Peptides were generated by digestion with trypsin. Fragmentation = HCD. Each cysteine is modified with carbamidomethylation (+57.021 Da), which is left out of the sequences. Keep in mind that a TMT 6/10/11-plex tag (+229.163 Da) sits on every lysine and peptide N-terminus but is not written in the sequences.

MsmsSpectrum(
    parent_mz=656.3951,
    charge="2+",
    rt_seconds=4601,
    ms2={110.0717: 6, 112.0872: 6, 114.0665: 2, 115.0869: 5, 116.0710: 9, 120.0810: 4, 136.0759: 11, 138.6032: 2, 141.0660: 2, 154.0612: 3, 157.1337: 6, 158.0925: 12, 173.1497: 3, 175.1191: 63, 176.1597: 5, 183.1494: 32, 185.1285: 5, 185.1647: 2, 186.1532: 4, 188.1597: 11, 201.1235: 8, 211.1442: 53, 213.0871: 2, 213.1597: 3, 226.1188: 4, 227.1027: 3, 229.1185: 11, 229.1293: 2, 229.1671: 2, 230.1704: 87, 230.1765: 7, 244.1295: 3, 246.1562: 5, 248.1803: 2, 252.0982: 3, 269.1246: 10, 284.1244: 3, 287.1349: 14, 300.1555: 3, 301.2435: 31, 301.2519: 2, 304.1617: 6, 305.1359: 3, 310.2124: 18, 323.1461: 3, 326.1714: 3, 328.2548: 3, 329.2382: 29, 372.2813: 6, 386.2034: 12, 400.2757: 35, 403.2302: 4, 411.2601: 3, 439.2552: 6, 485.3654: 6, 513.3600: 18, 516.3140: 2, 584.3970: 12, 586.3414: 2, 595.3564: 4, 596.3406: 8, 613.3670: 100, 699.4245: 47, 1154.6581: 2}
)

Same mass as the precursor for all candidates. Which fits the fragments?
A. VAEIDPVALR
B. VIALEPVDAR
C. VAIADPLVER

Result: C, VAIADPLVER. How many b and y ions does each candidate match? 3 for A, 4 for B and 10 for C.

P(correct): 99%
Peak assignments: 112.0872 immonium R-NH3; 157.1337 int AI-CO; 158.0925 y1-NH3; 175.1191 y1; 183.1494 int PL-CO; 185.1285 int AI; 185.1647 int LV-CO; 201.1235 int VE-CO; 211.1442 int PL; 213.0871 int DP; 213.1597 int LV; 229.1185 int VE; 230.1704 cleaved tag; 284.1244 int ADP; 287.1349 y2-NH3; 300.1555 int IAD; 301.2435 a1; 304.1617 y2; 310.2124 int PLV; 326.1714 int DPL; 329.2382 b1; 372.2813 a2; 386.2034 y3-NH3; 400.2757 b2; 403.2302 y3; 439.2552 int PLVE; 485.3654 a3; 513.3600 b3; 516.3140 y4; 584.3970 b4; 595.3564 y5-H2O; 596.3406 y5-NH3; 613.3670 y5; 699.4245 b5